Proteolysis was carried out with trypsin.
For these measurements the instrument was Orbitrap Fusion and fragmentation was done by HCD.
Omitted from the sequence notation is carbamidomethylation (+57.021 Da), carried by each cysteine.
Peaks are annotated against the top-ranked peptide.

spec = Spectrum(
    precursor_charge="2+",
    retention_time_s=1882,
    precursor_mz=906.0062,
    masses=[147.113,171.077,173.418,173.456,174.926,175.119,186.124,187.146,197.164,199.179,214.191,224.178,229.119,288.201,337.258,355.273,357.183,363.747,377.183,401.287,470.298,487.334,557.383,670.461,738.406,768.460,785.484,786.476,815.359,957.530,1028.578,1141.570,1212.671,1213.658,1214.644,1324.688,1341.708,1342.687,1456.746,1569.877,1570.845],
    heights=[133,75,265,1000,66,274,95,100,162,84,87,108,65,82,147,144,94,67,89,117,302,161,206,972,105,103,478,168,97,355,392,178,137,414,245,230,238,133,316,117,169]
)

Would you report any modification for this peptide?
Yes, the following: deamidation on N11.

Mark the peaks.
175.119 [y1+ +R], 288.201 [y2+ +L], 401.287 [y3+ +L], 557.383 [y5+ +GV], 670.461 [y6+ +I], 785.484 [y7+ +N[+0.9840]], 957.530 [y9+ +GD], 1028.578 [y10+ +A], 1213.658 [y12+ +GQ], 1341.708 [y13+ +Q], 1456.746 [y14+ +D], 355.273 [b3+ +KLL], 470.298 [b4+ +D], 1141.570 [b11+], 768.460 [y7-NH3+], 1324.688 [y13-NH3+], 224.178 [b2-H2O+], 337.258 [b3-H2O+], 214.191 [a2+], 229.119 [int LD]

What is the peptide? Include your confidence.
1. KLLDQGQAGDN[+0.9840]IGVLLR | 99%

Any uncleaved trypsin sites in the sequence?
1, after K1.

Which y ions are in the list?
y1, y2, y3, y5, y6, y7, y9, y10, y12, y13 and y14.

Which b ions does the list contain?
b3, b4 and b11.

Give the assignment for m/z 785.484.
m/z 785.484 is y7+: the last 7 residues (NIGVLLR), charge 1+.